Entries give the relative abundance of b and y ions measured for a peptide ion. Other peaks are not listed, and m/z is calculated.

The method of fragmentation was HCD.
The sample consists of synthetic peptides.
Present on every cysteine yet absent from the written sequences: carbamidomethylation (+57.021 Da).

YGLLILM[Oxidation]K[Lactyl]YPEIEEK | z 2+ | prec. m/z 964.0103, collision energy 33
147.113 29 y1
276.155 30 y2
454.224 3 y7^2+
518.282 14 y4
640.852 3 b10^2+
647.325 5 y5
744.377 51 y6
1183.643 100 b9
1409.739 13 b11
1651.865 7 b13
1780.908 4 b14

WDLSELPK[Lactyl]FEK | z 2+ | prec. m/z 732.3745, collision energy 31
147.113 10 y1
276.155 7 y2
302.114 84 b2
360.700 1 y5^2+
415.198 12 b3
417.242 2 y6^2+
423.224 25 y3
623.340 7 y4
631.272 3 b5
720.393 100 y5
744.356 3 b6
833.477 40 y6
841.409 2 b7
962.519 17 y7
1049.551 44 y8
1162.635 34 y9
1277.662 16 y10

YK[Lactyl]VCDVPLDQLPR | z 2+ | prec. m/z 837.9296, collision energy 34
175.119 15 y1
272.172 18 y2
364.187 80 b2
385.256 6 y3
463.255 26 b3
513.314 42 y4
628.341 6 y5
741.425 3 y6
838.478 100 y7
937.547 47 y8
1052.573 28 y9

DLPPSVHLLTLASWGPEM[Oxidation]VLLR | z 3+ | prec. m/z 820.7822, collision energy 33
175.119 31 y1
229.118 20 b2
288.203 15 y2
326.171 5 b3
401.287 13 y3
437.247 42 y7^2+
465.758 17 y8^2+
500.355 12 y4
629.364 3 b12^2+
647.391 19 y5
746.383 5 b7
776.433 11 y6
859.467 11 b8
873.486 68 y7
930.508 100 y8
972.551 12 b9
1019.561 3 y18^2+
1073.599 14 b10
1116.587 26 y9
1116.614 26 y20^2+
1186.683 11 b11
1203.619 20 y10
1257.720 13 b12
1274.656 13 y11
1344.752 6 b13
1488.788 3 y13
1601.872 3 y14

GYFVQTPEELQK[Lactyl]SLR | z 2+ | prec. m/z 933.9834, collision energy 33
175.119 16 y1
221.092 22 b2
288.203 4 y2
368.160 36 b3
375.235 5 y3
467.229 5 b4
575.351 7 y4
586.320 4 y9^2+
595.287 1 b5
696.335 2 b6
703.410 7 y5
816.494 12 y6
945.536 10 y7
1074.579 5 y8
1171.632 100 y9
1272.679 36 y10
1400.738 23 y11
1499.806 6 y12

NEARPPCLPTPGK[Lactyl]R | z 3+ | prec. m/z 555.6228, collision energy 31
175.119 49 y1
244.093 43 b2
265.158 19 y4^2+
284.646 2 b5^2+
315.130 5 b3
333.172 3 b6^2+
364.208 21 y6^2+
375.235 2 y2
432.257 6 y3
471.231 12 b4
529.309 91 y4
568.779 1 b10^2+
630.357 27 y5
727.410 100 y6

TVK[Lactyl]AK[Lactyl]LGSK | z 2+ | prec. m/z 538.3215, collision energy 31
147.113 16 y1
201.123 36 b2
234.145 7 y2
291.166 10 y3
401.239 8 b3
404.250 7 y4
438.263 29 y7^2+
472.277 12 b4
487.798 3 y8^2+
604.366 10 y5
675.404 25 y6
875.520 100 y7
974.588 3 y8

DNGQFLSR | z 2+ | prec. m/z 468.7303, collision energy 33
175.119 47 y1
230.077 29 b2
262.151 44 y2
287.099 25 b3
375.235 52 y3
522.303 100 y4
650.362 20 y5
707.383 70 y6

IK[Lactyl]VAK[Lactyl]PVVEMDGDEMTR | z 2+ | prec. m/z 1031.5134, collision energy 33
175.119 5 y1
276.167 2 y2
314.207 56 b2
407.207 5 y3
413.276 25 b3
484.313 14 b4
536.250 21 y4
641.276 1 y11^2+
651.277 1 y5
684.429 3 b5
689.802 1 y12^2+
708.298 40 y6
781.482 1 b6
789.861 1 y13^2+
823.325 4 y7
954.366 9 y8
1083.408 10 y9
1182.477 9 y10
1281.545 4 y11
1378.598 100 y12
1578.714 10 y13
1649.751 16 y14
1748.819 10 y15

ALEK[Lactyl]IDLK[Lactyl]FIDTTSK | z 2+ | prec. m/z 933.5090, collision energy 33
147.113 10 y1
185.128 41 b2
234.145 15 y2
314.171 19 b3
335.193 19 y3
436.240 40 y4
514.287 50 b4
551.267 58 y5
627.371 5 b5
664.351 36 y6
742.398 10 b6
811.420 61 y7
855.482 3 b7
1011.536 38 y8
1124.620 27 y9
1239.647 100 y10
1352.731 55 y11
1552.847 10 y12
1681.889 4 y13

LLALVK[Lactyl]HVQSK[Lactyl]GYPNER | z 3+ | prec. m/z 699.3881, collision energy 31
175.119 34 y1
227.175 98 b2
298.213 38 b3
304.162 9 y2
339.664 1 y5^2+
411.297 3 b4
418.204 4 y3
424.274 2 b7^2+
468.233 4 y7^2+
510.365 2 b5
515.257 85 y4
537.837 2 b9^2+
625.312 1 y10^2+
678.321 15 y5
693.842 24 y11^2+
709.922 4 b12^2+
735.342 44 y6
793.900 45 y12^2+
843.434 50 y13^2+
847.540 3 b7
899.976 40 y14^2+
935.495 100 y15^2+
961.523 1 b16^2+
992.037 20 y16^2+
1022.490 26 y8
1074.667 2 b9
1150.549 30 y9
1249.617 24 y10
1386.676 23 y11
1418.837 2 b12
1586.792 5 y12

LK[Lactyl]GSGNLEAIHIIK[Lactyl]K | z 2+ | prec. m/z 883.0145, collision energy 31
147.113 22 y1
314.207 100 b2
347.229 62 y2
371.229 31 b3
458.261 9 b4
460.313 48 y3
515.282 7 b5
568.856 1 y9^2+
573.397 26 y4
596.820 3 b11^2+
629.325 6 b6
653.362 8 b12^2+
697.904 4 y12^2+
709.904 5 b13^2+
710.456 50 y5
726.414 11 y13^2+
742.409 18 b7
809.962 2 b14^2+
823.540 13 y6
826.473 20 y14^2+
871.452 5 b8
894.577 31 y7
942.489 6 b9
1023.620 30 y8
1055.573 8 b10
1136.704 10 y9
1192.632 14 b11
1250.747 9 y10
1305.716 23 b12
1307.768 15 y11
1394.800 9 y12
1418.800 10 b13
1451.822 69 y13

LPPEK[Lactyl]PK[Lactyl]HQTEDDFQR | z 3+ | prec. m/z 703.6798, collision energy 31
175.119 100 y1
211.144 38 b2
283.140 5 y4^2+
308.197 2 b3
405.175 2 y6^2+
437.239 2 b4
450.246 40 y3
455.699 11 y7^2+
565.273 13 y4
588.257 25 y9^2+
680.300 7 y5
736.842 14 y11^2+
809.342 38 y6
836.900 22 y12^2+
910.390 34 y7
949.948 79 y14^2+
1038.449 3 y8
1175.508 12 y9
1199.642 3 b9
1472.676 11 y11

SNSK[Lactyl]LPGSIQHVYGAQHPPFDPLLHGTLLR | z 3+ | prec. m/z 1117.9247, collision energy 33
175.119 15 y1
202.082 12 b2
289.114 9 b3
489.230 15 b4
510.322 4 y9^2+
602.314 8 b5
689.896 9 y12^2+
696.415 8 y6
738.422 36 y13^2+
1019.636 100 y9
1298.693 6 y23^2+
1375.730 43 y25^2+
1378.784 9 y12
1475.837 42 y13